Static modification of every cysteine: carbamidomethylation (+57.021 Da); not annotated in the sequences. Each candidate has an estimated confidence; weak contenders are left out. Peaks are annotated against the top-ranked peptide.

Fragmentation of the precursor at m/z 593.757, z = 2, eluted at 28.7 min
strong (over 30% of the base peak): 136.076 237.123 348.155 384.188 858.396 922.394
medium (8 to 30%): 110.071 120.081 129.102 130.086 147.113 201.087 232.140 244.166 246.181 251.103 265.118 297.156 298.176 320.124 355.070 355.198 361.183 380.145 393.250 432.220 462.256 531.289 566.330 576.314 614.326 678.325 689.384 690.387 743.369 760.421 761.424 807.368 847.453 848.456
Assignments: 232.140 y2+ | 361.183 y3+ | 432.220 y4+ | 531.289 y5+ | 678.325 y6+ | 807.368 y7+ | 922.394 y8+ | 265.118 b2+ | 380.145 b3+ | 614.326 y6-CH4SO+ | 743.369 y7-CH4SO+ | 858.396 y8-CH4SO+ | 237.123 a2+ | 201.087 internal-AE | 136.076 immonium Y
Candidates:
- TYDEM[Oxidation]VAEGR, probability 99%
Modified residues: oxidation on M5 | Formula: C48H75N13O20S | Bonds covered: 7 of 9 | Protein match: Aldehyde oxidoreductase (SMUL_2101, A0AA86AMD8) | Protein's organism: Sulfurospirillum multivorans
Apparently also in the isolation window: SSYSAGAVTVDK, 2+, precursor 592.80. Ions: 147.113 y1+ | 462.256 y4+ | 689.384 y7+ | 760.421 y8+ | 847.453 y9+

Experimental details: Organisms in this study: Sulfurospirillum multivorans and Sulfurospirillum cavolei NBRC 109482. Recorded for this sample: material: cells; extract: crude extract, short SDS gel cleanup. Proteolysis was carried out with trypsin. Recorded with HCD fragmentation (instrument: Orbitrap Fusion).